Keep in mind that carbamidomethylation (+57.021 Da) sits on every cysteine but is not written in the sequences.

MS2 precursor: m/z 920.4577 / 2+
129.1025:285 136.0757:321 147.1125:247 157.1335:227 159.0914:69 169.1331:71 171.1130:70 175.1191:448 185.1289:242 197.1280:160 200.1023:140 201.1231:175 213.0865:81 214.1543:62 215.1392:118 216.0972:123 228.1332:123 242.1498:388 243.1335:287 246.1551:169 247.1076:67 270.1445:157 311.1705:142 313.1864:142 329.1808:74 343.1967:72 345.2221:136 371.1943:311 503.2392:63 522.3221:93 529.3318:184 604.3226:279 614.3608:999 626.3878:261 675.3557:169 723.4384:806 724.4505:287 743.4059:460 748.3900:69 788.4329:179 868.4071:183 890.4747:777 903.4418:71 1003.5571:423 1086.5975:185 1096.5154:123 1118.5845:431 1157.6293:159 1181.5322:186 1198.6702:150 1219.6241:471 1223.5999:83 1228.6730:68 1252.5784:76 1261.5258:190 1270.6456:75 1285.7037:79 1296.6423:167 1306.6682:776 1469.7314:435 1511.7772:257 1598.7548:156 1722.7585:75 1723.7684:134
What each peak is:
y1	175.1191
y2	246.1551
y3	345.2221
y6	614.3608
y7	743.4059
y8	890.4747
y9	1003.5571
y10	1118.5845
y11	1219.6241
y12	1306.6682
y13	1469.7314
y14	1598.7548
b3	242.1498
b4	371.1943
a3	214.1543
a4	343.1967
internal AI-CO	157.1335
internal VA	171.1130
internal AI	185.1289
internal TV	201.1231
internal IE-CO	215.1392
internal IE	243.1335
internal PAT	270.1445
imm. Y	136.0757
Candidate: GAIEYSTDLFEPATVAR, probability 99%
Mods: none
Formula: C82H126N20O28
Backbone bonds with an ion: 12 of 16
Taxon: Myxococcus xanthus
Residues whose order the peaks leave open: G1-I3, P12-T14

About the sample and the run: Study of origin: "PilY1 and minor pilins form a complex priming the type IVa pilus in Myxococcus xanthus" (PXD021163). In terms of species, the sample is from Myxococcus xanthus DK 1622. Experimental condition: strain: DK1622 derivative. The peptides come from proteins digested with trypsin. MS/MS acquired on Q Exactive.